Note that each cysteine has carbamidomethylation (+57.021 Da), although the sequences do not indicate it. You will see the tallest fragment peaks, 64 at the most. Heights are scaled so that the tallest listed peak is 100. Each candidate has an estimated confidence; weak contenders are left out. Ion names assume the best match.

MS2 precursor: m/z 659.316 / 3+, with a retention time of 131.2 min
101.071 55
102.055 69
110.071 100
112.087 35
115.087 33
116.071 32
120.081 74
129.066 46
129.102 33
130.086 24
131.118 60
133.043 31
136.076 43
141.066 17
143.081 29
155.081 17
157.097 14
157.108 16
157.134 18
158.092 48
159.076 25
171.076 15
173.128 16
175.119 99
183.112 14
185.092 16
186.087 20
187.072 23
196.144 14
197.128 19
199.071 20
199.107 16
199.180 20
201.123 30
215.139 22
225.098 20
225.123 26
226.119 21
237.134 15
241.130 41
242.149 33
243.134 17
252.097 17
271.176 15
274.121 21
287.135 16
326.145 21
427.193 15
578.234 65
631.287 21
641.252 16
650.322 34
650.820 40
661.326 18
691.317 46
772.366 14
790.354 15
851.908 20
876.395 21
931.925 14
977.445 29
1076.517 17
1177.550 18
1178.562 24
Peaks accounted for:
immonium Q: 101.071
immonium E: 102.055
immonium H: 110.071
immonium R-NH3: 112.087
immonium C(cam): 133.043
y1-H2O: 157.108
y1-NH3: 158.092
y1: 175.119
b2: 274.121
y2-NH3: 287.135
int TSH: 326.145
int TTSH: 427.193
y5: 578.234
y6: 691.317
y16++: 851.908
y8: 876.395
y17++: 931.925
y9: 977.445
y10: 1076.517
y11: 1177.550
y11 13C: 1178.562
Suggested sequence: ICTTSHVTVTGQLGCGER 0.99
PTMs: only the fixed ones; Formula: C79H134N26O29S2; Calculated monoisotopic mass: 1974.9251 Da; Matched intensity: 42%; Backbone bonds with an ion: 9 of 17; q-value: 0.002; Observed mass: 1974.926 Da; Specificity: one end was not made by the enzyme; Order not shown by the fragments: T3-V7, G11-Q12, G14-E17

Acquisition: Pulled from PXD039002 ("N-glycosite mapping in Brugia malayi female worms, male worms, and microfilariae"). Species of origin: Brugia malayi. The study maps N-linked glycosylation sites across the proteome of the filarial parasite Brugia malayi at three host stages: adult female worms, adult male worms and microfilariae. Tryptic peptides were deglycosylated with PNGase F in 18O water, either without enrichment (total) or after Fbs1-GYR enrichment of N-glycopeptides. Each stage sample was a pooled lysate analysed in technical triplicate. Sample details: material: whole worms; time: adult male; treatment: PNGase F deglycosylation in 18O water; extract: total tryptic peptides (no enrichment). Protein cleavage by trypsin. Acquired on Q Exactive.